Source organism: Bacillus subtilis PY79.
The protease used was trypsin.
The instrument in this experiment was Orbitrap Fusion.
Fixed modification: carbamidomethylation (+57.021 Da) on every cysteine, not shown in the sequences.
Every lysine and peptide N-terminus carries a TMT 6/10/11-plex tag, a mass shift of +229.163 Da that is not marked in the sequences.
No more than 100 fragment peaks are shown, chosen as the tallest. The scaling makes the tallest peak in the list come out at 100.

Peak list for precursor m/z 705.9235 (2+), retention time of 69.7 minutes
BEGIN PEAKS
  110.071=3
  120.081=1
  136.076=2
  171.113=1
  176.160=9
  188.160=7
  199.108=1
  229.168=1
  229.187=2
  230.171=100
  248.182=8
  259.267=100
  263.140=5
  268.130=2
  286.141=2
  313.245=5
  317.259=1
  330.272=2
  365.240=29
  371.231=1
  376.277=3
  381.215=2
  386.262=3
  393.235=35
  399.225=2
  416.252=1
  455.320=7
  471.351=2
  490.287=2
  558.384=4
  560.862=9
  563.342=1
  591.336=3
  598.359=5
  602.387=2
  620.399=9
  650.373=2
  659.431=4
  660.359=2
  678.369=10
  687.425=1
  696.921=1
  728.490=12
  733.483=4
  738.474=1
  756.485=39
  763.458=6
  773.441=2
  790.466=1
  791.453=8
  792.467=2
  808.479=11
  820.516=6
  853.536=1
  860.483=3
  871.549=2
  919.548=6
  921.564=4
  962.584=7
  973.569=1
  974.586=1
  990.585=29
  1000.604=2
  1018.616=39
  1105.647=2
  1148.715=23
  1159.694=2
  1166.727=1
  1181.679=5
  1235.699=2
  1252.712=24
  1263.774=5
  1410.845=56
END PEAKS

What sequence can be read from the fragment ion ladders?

Converting the precursor at m/z 705.9235 (2+) to neutral mass gives 1409.832 Da.

From a start of water plus a proton (19.018), the y ions read from the C-terminal end:
y2 263.140: +244.122 = a gap that fits F + P, or L/I + M (order open)
y3 620.399: +357.259 = K(+229.16)
y4 733.483: +113.084 = L/I
y5 820.516: +87.033 = S
y6 921.564: +101.048 = T
y7 1018.616: +97.052 = P
From the last y ion up to MH+: 392.22 = Y with the terminal +229.16

b ions, from the N-terminus, starting at a proton (1.007):
b1 393.235: +392.228 = Y with the terminal +229.16
b2 490.287: +97.052 = P
b3 591.336: +101.049 = T
b4 678.369: +87.033 = S
b5 791.453: +113.084 = L/I
b6 1148.715: +357.262 = K(+229.16)
Taking water and the last b ion from MH+ leaves 244.11 = a gap that fits F + P, or L/I + M (order open)

Together the steps give YPTSLK{244.122}, with each open stretch written as its mass. Each L may be isoleucine.

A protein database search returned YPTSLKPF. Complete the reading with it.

Gap 244.122 -> PF (244.121)
Whole peptide: calculated 1409.832 Da, measured 1409.832.

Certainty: 99%
Fragment annotation: 120.081 [Imm-F] | 136.076 [Imm-Y] | 230.171 [whole tag] | 263.140 [y2+] | 268.130 [internal PTS-H2O] | 286.141 [internal PTS] | 365.240 [a1+] | 393.235 [b1+] | 399.225 [internal PTSL] | 490.287 [b2+] | 558.384 [internal SLK] | 563.342 [a3+] | 591.336 [b3+] | 602.387 [y3-H2O+] | 620.399 [y3+] | 650.373 [a4+] | 659.431 [internal TSLK] | 660.359 [b4-H2O+] | 678.369 [b4+] | 696.921 [p-H2O++] | 733.483 [y4+] | 756.485 [internal PTSLK] | 763.458 [a5+] | 773.441 [b5-H2O+] | 791.453 [b5+] | 820.516 [y5+] | 853.536 [internal PTSLKP] | 921.564 [y6+] | 1000.604 [y7-H2O+] | 1018.616 [y7+] | 1148.715 [b6+] | 1410.845 [p+]